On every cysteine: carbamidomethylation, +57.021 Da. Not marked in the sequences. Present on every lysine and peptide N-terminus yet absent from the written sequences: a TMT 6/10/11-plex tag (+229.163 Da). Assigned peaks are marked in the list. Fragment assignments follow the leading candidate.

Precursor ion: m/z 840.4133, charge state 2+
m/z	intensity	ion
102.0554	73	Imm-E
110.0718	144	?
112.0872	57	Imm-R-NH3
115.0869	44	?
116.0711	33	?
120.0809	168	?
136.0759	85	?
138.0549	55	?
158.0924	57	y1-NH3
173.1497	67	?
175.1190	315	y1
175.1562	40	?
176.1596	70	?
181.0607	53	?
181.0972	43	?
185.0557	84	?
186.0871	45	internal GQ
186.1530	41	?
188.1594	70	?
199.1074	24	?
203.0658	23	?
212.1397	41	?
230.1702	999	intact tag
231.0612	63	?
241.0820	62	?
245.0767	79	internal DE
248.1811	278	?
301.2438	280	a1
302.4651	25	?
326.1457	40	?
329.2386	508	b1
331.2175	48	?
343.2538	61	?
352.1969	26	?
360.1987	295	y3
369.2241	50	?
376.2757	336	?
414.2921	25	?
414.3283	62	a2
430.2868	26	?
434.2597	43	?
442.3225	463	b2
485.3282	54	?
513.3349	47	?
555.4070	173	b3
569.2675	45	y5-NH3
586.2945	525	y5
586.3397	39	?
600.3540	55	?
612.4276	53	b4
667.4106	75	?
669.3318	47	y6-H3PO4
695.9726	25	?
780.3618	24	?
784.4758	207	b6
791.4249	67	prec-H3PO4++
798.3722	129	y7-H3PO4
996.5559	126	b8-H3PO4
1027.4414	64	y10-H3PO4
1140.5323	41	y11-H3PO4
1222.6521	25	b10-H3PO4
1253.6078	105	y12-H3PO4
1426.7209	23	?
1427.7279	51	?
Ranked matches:
- VLIGGDET[Phospho]PEGQR (prob. 99%)
Chemical formula: C65[13C]4H116N18[15N]O27P; Monoisotopic mass: 1678.8130 Da; Precursor mass error: -0.6 ppm; From protein: UDP-glucose 6-dehydrogenase (UGDH, O60701); Position in protein: 178-190; Organism: Homo sapiens; Precursor neutral mass: 1678.812 Da; Residues the ladder does not order: G5-D6, E7-T8, P9-E10, G11-Q12

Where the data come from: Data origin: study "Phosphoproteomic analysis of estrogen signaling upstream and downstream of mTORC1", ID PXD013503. Derived from Homo sapiens. Sample conditions: strain: MCF-7; material: cells; mixed conditions: estrogen; estrogen plus rapamycin. Acquired on Q Exactive.